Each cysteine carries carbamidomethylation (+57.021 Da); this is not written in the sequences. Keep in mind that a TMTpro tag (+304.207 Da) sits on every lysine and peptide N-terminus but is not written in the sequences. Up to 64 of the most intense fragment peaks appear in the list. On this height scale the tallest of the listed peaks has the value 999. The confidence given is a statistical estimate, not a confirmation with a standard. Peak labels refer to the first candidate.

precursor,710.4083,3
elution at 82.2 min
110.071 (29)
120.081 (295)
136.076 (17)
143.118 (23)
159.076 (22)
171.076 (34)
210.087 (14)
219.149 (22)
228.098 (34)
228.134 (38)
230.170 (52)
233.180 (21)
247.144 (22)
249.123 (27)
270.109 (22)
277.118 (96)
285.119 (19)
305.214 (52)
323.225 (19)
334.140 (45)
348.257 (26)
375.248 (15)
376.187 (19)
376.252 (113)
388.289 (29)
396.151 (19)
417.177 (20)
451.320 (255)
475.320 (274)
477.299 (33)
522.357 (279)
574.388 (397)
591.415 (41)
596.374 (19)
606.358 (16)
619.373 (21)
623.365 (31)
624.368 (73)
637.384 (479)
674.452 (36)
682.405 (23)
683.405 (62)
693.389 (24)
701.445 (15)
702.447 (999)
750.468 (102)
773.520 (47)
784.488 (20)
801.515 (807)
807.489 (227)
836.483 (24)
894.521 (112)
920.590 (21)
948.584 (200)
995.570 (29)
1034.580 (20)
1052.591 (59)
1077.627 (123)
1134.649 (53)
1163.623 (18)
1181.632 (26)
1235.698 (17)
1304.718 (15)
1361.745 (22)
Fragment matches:
ion	m/z
y1	451.320
y2	522.357
y3	637.384
y4	750.468
y5	807.489
y6	894.521
y7	995.570
y8	1052.591
y9	1181.632
b1	376.252
b2	475.320
b3	574.388
b4	702.447
b5	801.515
b6	948.584
b7	1077.627
b8	1134.649
b9	1235.698
y3-H2O	619.373
y8-H2O	1034.580
y9-H2O	1163.623
b5-NH3	784.488
b10-H2O	1304.718
b11-H2O	1361.745
a1	348.257
a4	674.452
a5	773.520
a6	920.590
GT internal	159.076
VF-CO internal	219.149
VQ internal	228.134
VF internal	247.144
FE-CO internal	249.123
FE internal	277.118
FEG internal	334.140
VFE internal	376.187
imm. F	120.081
whole tag	305.214
Leading candidate: AVVQVFEGTSGIDAK, probability 99%
Modifications: only the fixed ones
Elemental formula: C83[13C]14H159N19[15N]4O29
Theoretical neutral mass: 2128.2025 Da
Precursor mass error: +0.3 ppm
Matched intensity: 88%
From protein: V-type proton ATPase subunit B, brain isoform (Atp6v1b2, P62815)
Protein positions: 94-108
Measured neutral mass: 2128.203 Da
Order not fixed by the main ion series: none

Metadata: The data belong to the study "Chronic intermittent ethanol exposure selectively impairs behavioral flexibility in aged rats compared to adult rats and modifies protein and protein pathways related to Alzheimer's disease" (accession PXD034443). Sample species: Rattus norvegicus. The protein sample was treated with trypsin for digestion. Measured on Q Exactive HF.